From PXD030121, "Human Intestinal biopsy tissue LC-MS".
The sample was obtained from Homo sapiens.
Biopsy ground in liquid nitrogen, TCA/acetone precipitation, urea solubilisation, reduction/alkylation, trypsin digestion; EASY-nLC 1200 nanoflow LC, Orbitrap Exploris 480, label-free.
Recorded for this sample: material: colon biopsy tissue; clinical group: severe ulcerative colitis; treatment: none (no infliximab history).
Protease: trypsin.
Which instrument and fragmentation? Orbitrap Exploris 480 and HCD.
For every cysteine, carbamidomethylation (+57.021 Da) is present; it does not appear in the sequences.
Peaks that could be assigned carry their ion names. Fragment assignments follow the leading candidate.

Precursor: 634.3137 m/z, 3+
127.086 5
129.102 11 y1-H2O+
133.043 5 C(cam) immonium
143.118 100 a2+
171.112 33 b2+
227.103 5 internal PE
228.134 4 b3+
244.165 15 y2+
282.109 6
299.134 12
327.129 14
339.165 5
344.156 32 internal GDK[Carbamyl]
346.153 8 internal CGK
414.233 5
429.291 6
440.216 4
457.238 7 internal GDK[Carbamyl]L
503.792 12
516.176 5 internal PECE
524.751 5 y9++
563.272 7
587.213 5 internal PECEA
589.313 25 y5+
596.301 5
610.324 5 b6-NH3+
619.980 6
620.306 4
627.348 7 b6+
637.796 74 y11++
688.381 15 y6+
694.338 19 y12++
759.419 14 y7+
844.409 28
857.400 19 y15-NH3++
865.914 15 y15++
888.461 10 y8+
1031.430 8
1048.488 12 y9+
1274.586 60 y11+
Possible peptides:
1. AVGDK[Carbamyl]LPECEAVCGKPK (fairly high, 85%)
Calculated mass: 1899.9183 Da
Mass error: +0.5 ppm
Cleavages seen: 10 of 16
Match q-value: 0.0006
Neutral mass: 1899.919 Da
Residues whose order the peaks leave open: A1-V2, D4-K5, P7-E8, C13-K15, P16-K17